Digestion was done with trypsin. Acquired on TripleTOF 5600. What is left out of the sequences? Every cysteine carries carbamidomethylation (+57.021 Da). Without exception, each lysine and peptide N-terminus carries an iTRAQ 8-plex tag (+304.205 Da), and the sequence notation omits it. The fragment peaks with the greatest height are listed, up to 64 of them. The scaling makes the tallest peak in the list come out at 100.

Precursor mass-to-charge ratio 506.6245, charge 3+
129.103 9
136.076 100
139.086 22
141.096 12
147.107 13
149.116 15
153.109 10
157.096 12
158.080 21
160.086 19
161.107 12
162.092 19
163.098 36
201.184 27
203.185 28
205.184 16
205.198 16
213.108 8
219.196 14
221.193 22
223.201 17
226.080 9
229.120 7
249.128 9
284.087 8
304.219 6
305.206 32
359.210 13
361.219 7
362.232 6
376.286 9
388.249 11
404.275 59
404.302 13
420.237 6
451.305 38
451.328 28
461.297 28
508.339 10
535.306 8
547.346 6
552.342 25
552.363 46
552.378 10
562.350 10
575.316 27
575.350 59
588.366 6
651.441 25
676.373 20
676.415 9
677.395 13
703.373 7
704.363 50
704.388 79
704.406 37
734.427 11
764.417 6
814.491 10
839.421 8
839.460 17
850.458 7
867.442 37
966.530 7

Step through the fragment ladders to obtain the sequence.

Precursor record: m/z 506.6245 | charge 3+ | neutral mass 1516.852 Da.

y series (read from the C-terminus; start 19.018, water plus a proton):
y2 552.363: +533.345 = a gap that fits K(+304.21) + T (order open)
y3 651.441: +99.078 = V
y4 814.491: +163.050 = Y
Subtracting the last y ion from MH+: 703.37 = an unassigned stretch

The b series is read from the N-terminus and starts from a proton (1.007):
b1 404.275: +403.268 = V with the terminal +304.21
b2 461.297: +57.022 = G
b3 575.350: +114.053 = N
b4 704.388: +129.038 = E
b5 867.442: +163.054 = Y
b6 966.530: +99.088 = V
Subtracting water and the last b ion from MH+: 533.32 = an unassigned stretch

From these steps alone: VGNEYV[gap 533.345].

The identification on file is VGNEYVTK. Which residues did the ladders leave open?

533.345 Da is TK[iTRAQ8plex], whose residues add up to 533.348.
Calculated mass 1516.871 Da; observed 1516.852 Da.

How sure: firm, 99%
Interpreted peaks: 136.076 imm Y; 704.388 b(4); 404.275 b(1); 575.350 b(3); 552.363 y(2); 867.442 b(5); 461.297 b(2); 651.441 y(3); 814.491 y(4); 376.286 a(1); 966.530 b(6); 547.346 a(3)